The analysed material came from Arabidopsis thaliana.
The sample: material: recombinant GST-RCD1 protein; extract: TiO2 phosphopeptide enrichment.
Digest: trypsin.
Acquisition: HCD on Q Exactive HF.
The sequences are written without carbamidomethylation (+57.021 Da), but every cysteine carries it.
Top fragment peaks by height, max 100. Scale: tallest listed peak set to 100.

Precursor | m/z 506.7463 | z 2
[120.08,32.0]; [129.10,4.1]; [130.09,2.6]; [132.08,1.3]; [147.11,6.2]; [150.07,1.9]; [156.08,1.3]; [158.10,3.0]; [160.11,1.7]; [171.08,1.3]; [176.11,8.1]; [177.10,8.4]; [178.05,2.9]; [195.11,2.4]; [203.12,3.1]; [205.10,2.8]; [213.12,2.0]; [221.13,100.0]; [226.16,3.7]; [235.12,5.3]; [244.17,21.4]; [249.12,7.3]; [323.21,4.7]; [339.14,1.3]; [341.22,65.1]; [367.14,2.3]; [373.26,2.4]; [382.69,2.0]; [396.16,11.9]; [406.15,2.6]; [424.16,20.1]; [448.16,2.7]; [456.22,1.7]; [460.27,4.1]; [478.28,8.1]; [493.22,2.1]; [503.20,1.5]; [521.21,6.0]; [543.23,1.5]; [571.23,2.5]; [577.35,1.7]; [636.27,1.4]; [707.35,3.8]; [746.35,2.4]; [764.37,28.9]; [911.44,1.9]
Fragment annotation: [(147.11, "y1 +K"), (244.17, "y2 +P"), (341.22, "y3 +P"), (478.28, "y4 +H"), (707.35, "y7 +GGD"), (764.37, "y8 +G"), (382.69, "y8^2+"), (911.44, "y9 +F"), (456.22, "y9^2+"), (249.12, "b2 +TF"), (129.10, "y1-18"), (130.09, "y1-17"), (226.16, "y2-18"), (323.21, "y3-18"), (460.27, "y4-18"), (746.35, "y8-18"), (221.13, "a2"), (177.10, "int(FG-28)"), (195.11, "int(PP)"), (205.10, "int(FG)"), (235.12, "int(HP)"), (367.14, "int(GGDH)"), (120.08, "immonium F")]
Likeliest peptide: TFGGGDHPPK
Reliability: 0.99
Mods: none
Elemental formula: C45H65N13O14
Matched intensity: 79%
Backbone bonds with an ion: 7 of 9
From protein: Glutathione S-transferase class-mu 26 kDa isozyme (P08515)
Residues: 209-218
Protein's organism: Schistosoma japonicum
Observed mass: 1011.478 Da
Peptide ends: one end was not made by the enzyme
Stretches of unproven order: G4-D6